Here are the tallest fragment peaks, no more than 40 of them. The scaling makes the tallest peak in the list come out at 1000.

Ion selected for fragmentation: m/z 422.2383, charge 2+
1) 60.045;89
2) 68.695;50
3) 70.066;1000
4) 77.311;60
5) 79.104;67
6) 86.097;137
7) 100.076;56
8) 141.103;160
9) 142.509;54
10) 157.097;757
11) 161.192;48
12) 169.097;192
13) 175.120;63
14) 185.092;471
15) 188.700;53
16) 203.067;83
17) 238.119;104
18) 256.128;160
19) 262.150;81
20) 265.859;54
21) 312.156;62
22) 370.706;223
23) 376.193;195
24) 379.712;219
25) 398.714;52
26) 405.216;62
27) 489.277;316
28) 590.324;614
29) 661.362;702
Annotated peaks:
- 175.12: y_1 +R
- 262.15: y_2 +S
- 489.28: y_4 +VQ
- 590.32: y_5 +T
- 157.10: b_2 +VG
- 238.12: internal GPT-H2O
- 256.13: internal GPT
- 60.05: immonium S
- 70.07: immonium P
Suggested sequence: VGPTVQSR
Estimated confidence: 98%
PTMs: none | Chemical formula: C35H62N12O12 | Share of listed intensity explained: 51% | Bonds covered: 5 of 7 | Protein: Hemicentin-1 (HMCN1, A0A2B4SKM3) | Protein's organism: Stylophora pistillata | Stretches of unproven order: V1-G2, V5-Q6

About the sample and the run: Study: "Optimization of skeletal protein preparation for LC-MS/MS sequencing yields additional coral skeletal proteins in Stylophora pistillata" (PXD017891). Species of origin: Stylophora pistillata. The sample: material: skeleton organic matrix; extract: water-insoluble organic matrix (ISOM). Peptides were generated by digestion with trypsin. These spectra were measured on Orbitrap Fusion Lumos.